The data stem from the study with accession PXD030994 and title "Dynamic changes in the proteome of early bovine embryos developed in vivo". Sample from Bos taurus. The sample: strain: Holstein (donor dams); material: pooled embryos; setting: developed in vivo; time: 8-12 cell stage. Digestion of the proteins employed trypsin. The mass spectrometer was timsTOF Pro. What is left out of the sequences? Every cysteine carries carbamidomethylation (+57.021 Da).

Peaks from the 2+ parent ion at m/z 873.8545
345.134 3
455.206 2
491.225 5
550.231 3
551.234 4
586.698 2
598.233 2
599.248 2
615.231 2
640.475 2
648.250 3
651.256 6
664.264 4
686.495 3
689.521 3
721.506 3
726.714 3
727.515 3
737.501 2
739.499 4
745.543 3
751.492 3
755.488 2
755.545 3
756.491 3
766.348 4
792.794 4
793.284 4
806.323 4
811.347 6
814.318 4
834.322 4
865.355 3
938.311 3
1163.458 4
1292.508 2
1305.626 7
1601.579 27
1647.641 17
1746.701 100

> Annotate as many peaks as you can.
ion	m/z
y4	491.225
y5	651.256
y6	814.318
y8	1163.458
y9	1292.508
y12	1647.641
prec	1746.701

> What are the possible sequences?
VPEEEYWYCPSCK, firm

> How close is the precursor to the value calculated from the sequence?
Computed m/z 873.8605, giving -6.9 ppm error.

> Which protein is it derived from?
E3 ubiquitin-protein ligase UHRF (UHRF2, F1MFX7), residues 382 to 394.

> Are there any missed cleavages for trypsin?
Missed sites: 0.

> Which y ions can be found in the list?
y4, y5, y6, y8, y9 and y12.